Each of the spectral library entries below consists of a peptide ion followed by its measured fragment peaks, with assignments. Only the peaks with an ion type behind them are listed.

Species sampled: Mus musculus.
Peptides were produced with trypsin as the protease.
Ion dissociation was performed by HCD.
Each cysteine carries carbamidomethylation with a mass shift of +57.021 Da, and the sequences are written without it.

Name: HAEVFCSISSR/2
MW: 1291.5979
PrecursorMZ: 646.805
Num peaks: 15
102.06 8 immonium E
110.07 100 immonium H
120.08 14 immonium F
175.12 39 y1
181.11 32 a2
209.10 77 b2
320.14 20 b3-H2O
338.14 17 b3
437.21 12 b4
637.80 19 parent-H2O++
709.33 11 y6
856.40 28 y7
955.46 26 y8
1084.51 40 y9
1155.54 29 y10
How sure: 0.99

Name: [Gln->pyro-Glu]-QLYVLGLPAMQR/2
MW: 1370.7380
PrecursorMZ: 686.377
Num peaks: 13
136.08 64 immonium Y
175.12 16 y1
360.19 10 a3
388.19 48 b3
459.26 32 a4
487.26 44 b4
585.28 9 y5-NH3
600.34 10 b5
602.31 98 y5
657.36 13 b6
715.39 11 y6
772.41 100 y7
885.50 47 y8
How sure: 0.99

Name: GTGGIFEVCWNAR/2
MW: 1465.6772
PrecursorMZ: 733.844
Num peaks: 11
120.08 79 immonium F
159.09 11 immonium W
175.12 44 y1
273.12 28 b4
360.20 11 y3
368.19 15 b5-H2O
546.28 15 y4
706.31 48 y5
805.37 46 y6
934.42 46 y7
1081.49 100 y8
How sure: 0.99

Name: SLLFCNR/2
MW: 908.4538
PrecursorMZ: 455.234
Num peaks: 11
86.10 69 immonium L/I
87.06 5 immonium N
120.08 23 immonium F
173.13 100 a2
175.12 16 y1
201.12 38 b2
233.16 10 internal LF-CO
261.16 3 internal LF
449.19 18 y3
596.26 24 y4
709.34 23 y5
How sure: 0.98